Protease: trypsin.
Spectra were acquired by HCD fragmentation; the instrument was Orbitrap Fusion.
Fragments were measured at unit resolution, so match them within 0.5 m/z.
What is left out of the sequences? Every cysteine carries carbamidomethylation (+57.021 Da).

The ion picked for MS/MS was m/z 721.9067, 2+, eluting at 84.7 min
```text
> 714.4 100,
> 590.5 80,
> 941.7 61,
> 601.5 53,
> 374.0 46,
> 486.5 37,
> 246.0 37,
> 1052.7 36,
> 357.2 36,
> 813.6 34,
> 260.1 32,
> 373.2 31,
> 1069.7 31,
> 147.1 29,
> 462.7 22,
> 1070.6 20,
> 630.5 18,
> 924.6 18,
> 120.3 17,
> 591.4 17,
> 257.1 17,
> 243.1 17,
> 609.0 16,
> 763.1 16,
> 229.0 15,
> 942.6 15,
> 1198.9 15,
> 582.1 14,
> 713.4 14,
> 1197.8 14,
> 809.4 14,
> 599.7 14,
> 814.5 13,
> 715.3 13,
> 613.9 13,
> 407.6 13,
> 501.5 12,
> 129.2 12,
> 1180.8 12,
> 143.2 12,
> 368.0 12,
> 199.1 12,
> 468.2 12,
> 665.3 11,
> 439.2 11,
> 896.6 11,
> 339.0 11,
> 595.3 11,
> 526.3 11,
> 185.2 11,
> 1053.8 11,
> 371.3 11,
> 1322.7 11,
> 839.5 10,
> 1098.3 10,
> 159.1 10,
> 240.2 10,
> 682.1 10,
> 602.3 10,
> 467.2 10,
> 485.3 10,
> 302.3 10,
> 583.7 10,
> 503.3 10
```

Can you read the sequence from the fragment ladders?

Precursor neutral mass is 1441.799 Da (m/z 721.9067, charge state 2+).

From the C-terminus, the y series, with water plus one proton (19.018) as its origin:
y1 147.1: +128.1 = K/Q
y2 260.1: +113.0 = L/I
y3 373.2: +113.1 = L/I
y4 486.5: +113.3 = L/I
y5 601.5: +115.0 = D
y6 714.4: +112.9 = L/I
y7 813.6: +99.2 = V
y8 941.7: +128.1 = K/Q
y9 1069.7: +128.0 = K/Q
y10 1197.8: +128.1 = K/Q
Last y ion to whole peptide (MH+): 245.0 = possibly M + N

b series | from N-terminus | start H+ (1.007):
b2 246.0: +245.0 = possibly M + N
b3 374.0: +128.0 = K/Q
b5 630.5: +256.5 = a gap consistent with K/Q + K/Q

So far the sequence reads [245.0 Da](K/Q)(K/Q)(K/Q)VLDLLL(K/Q), with masses in place of the unread parts. Mass does not tell L from I, so L stands for either.

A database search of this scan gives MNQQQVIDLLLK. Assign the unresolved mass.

MN weighs 245.083, for the gap of 245.0.
Whole peptide: calculated 1441.796 Da, measured 1441.799.

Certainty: very high, 99%
Marked peaks: 147.1 is y1, 260.1 is y2, 373.2 is y3, 486.5 is y4, 601.5 is y5, 714.4 is y6, 813.6 is y7, 407.6 is y7^2, 941.7 is y8, 1069.7 is y9, 1197.8 is y10, 599.7 is y10^2, 246.0 is b2, 374.0 is b3, 630.5 is b5, 129.2 is y1-H2O, 243.1 is y2-NH3, 924.6 is y8-NH3, 1180.8 is y10-NH3, 590.5 is y10-H2O^2, 229.0 is b2-NH3, 357.2 is b3-NH3, 485.3 is b4-NH3, 1052.7 is y9-NH3 or b9-H2O, 715.3 is y6 13C, 814.5 is y7 13C, 942.6 is y8 13C